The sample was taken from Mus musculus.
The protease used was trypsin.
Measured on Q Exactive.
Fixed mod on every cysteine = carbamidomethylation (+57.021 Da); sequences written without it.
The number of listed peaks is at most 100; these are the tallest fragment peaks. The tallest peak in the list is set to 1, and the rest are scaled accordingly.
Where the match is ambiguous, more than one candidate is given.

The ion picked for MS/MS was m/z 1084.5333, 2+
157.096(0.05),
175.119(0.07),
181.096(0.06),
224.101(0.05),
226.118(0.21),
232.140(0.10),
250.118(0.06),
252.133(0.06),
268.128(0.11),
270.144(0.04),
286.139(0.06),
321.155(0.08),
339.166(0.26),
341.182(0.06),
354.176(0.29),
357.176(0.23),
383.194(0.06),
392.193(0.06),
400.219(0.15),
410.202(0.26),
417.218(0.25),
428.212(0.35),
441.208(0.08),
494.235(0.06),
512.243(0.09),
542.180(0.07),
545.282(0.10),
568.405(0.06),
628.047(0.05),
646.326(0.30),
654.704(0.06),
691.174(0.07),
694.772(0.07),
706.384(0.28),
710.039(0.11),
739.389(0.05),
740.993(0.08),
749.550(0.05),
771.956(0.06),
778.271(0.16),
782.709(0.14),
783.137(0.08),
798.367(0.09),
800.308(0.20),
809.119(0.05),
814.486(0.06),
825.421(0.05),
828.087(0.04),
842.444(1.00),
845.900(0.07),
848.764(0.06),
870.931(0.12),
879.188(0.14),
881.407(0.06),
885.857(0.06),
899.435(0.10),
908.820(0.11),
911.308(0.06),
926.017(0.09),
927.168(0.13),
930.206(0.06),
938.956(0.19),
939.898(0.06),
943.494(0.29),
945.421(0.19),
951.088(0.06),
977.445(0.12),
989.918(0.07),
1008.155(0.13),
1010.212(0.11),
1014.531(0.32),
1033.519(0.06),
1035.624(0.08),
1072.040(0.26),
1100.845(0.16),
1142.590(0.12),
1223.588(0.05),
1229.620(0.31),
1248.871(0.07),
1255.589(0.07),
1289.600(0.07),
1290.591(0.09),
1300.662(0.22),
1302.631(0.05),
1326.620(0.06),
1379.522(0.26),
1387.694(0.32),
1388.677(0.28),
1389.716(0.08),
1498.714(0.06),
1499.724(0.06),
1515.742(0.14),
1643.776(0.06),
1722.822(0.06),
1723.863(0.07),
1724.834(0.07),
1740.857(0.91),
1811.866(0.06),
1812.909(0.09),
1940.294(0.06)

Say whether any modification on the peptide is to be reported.
No, none to report.

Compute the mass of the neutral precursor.
Taking the proton mass 1.00728 off the m/z and then multiplying by 2 gives 2167.052 Da.

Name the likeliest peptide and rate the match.
SPTAAPQQSASQATPVTQGQGR
Est. probability: 0.99
Alternative assignments: -

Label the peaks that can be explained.
157.096: a2
175.119: y1
226.118: internal PQ
232.140: y2
252.133: internal PTA-H2O
268.128: b3-H2O
270.144: internal PTA
286.139: b3
339.166: b4-H2O
341.182: internal PTAA
354.176: internal PQQ
357.176: b4
400.219: a5
410.202: b5-H2O
417.218: y4
428.212: b5
441.208: internal PQQS
512.243: internal PQQSA
545.282: y5
646.326: y6
825.421: y8-NH3
842.444: y8
870.931: y17++
943.494: y9
1014.531: y10
1142.590: y11
1229.620: y12
1300.662: y13
1326.620: b14
1387.694: y14
1498.714: y15-NH3
1499.724: y15-NH3 M+1
1515.742: y15
1740.857: y17

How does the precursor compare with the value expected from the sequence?
The calculated value is m/z 1084.5382, and the resulting error is -4.5 ppm.

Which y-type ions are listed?
y1, y2, y4, y5, y6, y8, y9, y10, y11, y12, y13, y14, y15 and y17.

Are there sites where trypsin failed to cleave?
The peptide contains none.